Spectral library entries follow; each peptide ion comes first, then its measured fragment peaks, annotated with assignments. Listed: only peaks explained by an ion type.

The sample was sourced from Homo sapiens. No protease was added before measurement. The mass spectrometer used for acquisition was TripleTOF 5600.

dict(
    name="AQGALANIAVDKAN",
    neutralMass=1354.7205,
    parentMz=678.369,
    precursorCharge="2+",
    moz=[183.0750,200.1000,257.1250,300.1670,311.1360,315.1650,328.1650,332.1890,399.2270,414.2330,424.2160,447.2210,546.2870,609.3060,617.3240,712.3930,730.4080,739.4180,844.4480,898.4610,915.4950,1028.5770,1139.6180,1156.6340,1223.6500],
    rel_int=[37,85,88,24,35,24,34,28,29,22,21,75,32,28,100,28,24,28,42,21,57,24,23,64,20],
    ion=["b2-NH3","b2","b3","a4","b4-NH3","y3-NH3","b4","y3","int(IAVD)","int(AVDK)","b5-NH3","y4","y5","b7-NH3","y6","y7-H2O","y7","b8","y8","y9-NH3","y9","y10","y12-NH3","y12","b13"]
)
Confidence in the match: high

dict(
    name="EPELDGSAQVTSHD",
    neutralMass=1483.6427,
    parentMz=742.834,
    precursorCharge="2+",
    moz=[102.0560,110.0740,209.0920,227.1010,271.1070,338.1390,358.1410,358.1650,451.2080,451.2210,459.1780,558.2600,566.2440,623.2770,669.2970,686.3220,757.3450,844.3860,883.4080,901.4020,998.4120,1008.4710,1016.4270,1129.5250,1258.5570,1484.6650],
    rel_int=[41,21,50,15,47,100,47,12,13,20,82,42,23,17,15,30,31,27,14,80,14,13,60,18,14,66],
    ion=["a1","immonium H","b2-H2O","b2","y2","b3-H2O","y3","int(ELD)","y9++","b4-H2O","y4","y5","b5-H2O","b6-H2O","y6-NH3","y6","y7","y8","y9-H2O","y9","y10-H2O","b10-H2O","y10","y11","y12","precursor"]
)
Confidence in the match: high

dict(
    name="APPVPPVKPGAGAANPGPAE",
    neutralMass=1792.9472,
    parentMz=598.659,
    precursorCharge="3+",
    moz=[141.1030,148.0610,155.0820,169.0980,195.1130,197.1280,219.0980,226.1190,252.1340,266.1510,294.1810,298.1400,316.1510,323.1710,337.2240,354.1780,365.2190,373.1720,422.2780,425.2150,452.2150,470.2250,576.3520,658.3940,893.4040,1139.6560,1210.6949,1324.7500,1429.7440,1461.8051,1478.8149,1575.8710,1607.8560,1625.8730,1646.9100],
    rel_int=[25,7,8,31,6,5,9,8,7,38,29,9,71,19,32,6,55,14,31,7,8,100,6,6,7,13,17,65,26,8,65,7,5,7,12],
    ion=["a2","y1","int(PG)","b2","int(PP)","int(PV)","y2","int(PGA)","int(PGP)","b3","int(PPV)","y3-H2O","y3","int(PGPA)","a4","int(AANP)","b4","y4","int(PPVK)","int(PGAGAA)","y5-H2O","y5","int(PPVKPG)","b7","y11-H2O","b13","b14","b15","y16","b17-NH3","b17","b18","y18-H2O","y18","b19"]
)
Confidence in the match: high

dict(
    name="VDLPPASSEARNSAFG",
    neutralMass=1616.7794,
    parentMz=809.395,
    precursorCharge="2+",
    moz=[120.0790,223.1100,256.1270,328.1900,698.3540,722.3570,851.3990,938.4320,1025.4580,1096.4969,1175.5450,1193.5510,1272.5840,1290.6030,1395.6930,1403.6680],
    rel_int=[3,4,3,3,3,8,3,3,13,6,5,47,6,100,5,4],
    ion=["immonium F","y2","int(PAS)","b3","b14++","y7","y8","y9","y10","y11","y12-H2O","y12","y13-H2O","y13","b14","y14"]
)
Confidence in the match: high

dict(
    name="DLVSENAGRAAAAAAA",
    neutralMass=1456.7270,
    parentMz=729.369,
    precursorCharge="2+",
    moz=[143.0800,161.0900,201.1220,229.1160,328.1870,542.7740,578.2960,613.8130,914.4810,942.4540,1013.5130,1056.5460,1084.5260,1130.5699,1155.5840,1226.6080,1229.6219,1269.6600,1297.6720],
    rel_int=[18,18,91,100,25,39,47,47,14,34,49,44,28,76,70,75,23,14,49],
    ion=["y2-H2O","y2","a2","b2","b3","b11++","b12++","b13++","y11","b9","b10","a11","b11","y13","b12","b13","y14","a14","b14"]
)
Confidence in the match: high

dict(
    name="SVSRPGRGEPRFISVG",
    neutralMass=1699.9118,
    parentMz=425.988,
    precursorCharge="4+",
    moz=[120.0800,159.1120,175.1060,187.1060,244.1400,775.4430,926.4620,1179.6250,1271.6920,1422.7710,1439.7700,1508.8051,1514.8220,1526.8220,1597.8950,1607.8781,1613.8879,1625.8890,1700.9200],
    rel_int=[5,25,3,5,2,3,2,4,4,2,13,22,100,72,18,5,14,47,96],
    ion=["immonium F","a2","y2","b2","int(SR)","y7","b9","b11","y12","b13-NH3","b13","b14-H2O","y14","b14","a15","b15-H2O","y15","b15","precursor"]
)
Confidence in the match: fairly high